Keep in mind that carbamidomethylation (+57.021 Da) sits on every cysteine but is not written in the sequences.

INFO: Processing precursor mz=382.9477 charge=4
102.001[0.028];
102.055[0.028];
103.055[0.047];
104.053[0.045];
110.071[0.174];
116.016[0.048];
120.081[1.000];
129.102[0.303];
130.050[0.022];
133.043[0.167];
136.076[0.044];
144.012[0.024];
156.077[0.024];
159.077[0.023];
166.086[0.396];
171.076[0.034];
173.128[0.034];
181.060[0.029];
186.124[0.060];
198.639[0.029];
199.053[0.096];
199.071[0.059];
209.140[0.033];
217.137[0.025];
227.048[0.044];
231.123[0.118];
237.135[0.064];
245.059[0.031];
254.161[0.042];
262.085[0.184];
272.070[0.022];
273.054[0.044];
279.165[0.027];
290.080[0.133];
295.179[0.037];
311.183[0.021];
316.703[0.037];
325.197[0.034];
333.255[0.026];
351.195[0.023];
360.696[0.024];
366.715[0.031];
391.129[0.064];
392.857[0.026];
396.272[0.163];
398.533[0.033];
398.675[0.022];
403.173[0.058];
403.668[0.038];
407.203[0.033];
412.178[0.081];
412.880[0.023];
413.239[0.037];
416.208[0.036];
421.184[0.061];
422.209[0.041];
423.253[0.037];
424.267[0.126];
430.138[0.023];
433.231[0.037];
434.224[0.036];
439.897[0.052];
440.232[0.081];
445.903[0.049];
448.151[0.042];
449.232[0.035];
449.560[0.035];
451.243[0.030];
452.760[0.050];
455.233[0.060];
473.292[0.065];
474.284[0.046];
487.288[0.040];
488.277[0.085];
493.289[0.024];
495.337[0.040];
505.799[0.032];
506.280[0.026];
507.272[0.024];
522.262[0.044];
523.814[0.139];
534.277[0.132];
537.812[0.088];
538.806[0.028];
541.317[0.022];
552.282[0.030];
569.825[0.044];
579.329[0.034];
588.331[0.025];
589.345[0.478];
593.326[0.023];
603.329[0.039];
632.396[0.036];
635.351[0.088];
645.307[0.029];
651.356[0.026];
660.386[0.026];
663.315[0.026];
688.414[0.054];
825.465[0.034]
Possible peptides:
  CETGAGKHVPRAVF, secure, 99%
Calculated mass: 1527.7616 Da
Precursor error: +0.0 ppm
Intensity explained: 53%
Cleavages seen: 10 of 13
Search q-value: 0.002
From protein: Tubulin alpha-4A chain (TUBA4A, P68366)
Stretches of unproven order: C1-E2, G6-K7, P10-R11
Fragment matches:
* 102.055 = immonium E
* 110.071 = immonium H
* 120.081 = immonium F
* 133.043 = a1
* 159.077 = int(TG)
* 166.086 = y1
* 186.124 = int(GK)
* 209.140 = int(HV-28)
* 237.135 = int(HV)
* 254.161 = int(PR)
* 262.085 = a2
* 272.070 = b2-18
* 290.080 = b2
* 295.179 = y5(2+)
* 325.197 = int(PRA)
* 391.129 = b3
* 398.533 = b11(3+)
* 412.178 = b8-18(2+)
* 413.239 = y7(2+)
* 421.184 = b8(2+)
* 422.209 = b12(3+)
* 424.267 = int(VPRA)
* 430.138 = b4-18
* 448.151 = b4
* 455.233 = b13(3+)
* 474.284 = y4-18
* 505.799 = y9(2+)
* 541.317 = y10(2+)
* 569.825 = y11(2+)
* 589.345 = y5
* 688.414 = y6
* 825.465 = y7

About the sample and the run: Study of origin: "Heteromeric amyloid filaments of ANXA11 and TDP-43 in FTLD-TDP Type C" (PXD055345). Species of origin: Homo sapiens. Sample details: material: prefrontal cortex, sarkosyl-insoluble filament extract; clinical group: FTLD-TDP type C; extract: sarkosyl-insoluble, chymotrypsin digest; fraction: 3. Digestion was done with chymotrypsin. Instrument: Q Exactive Plus, HCD.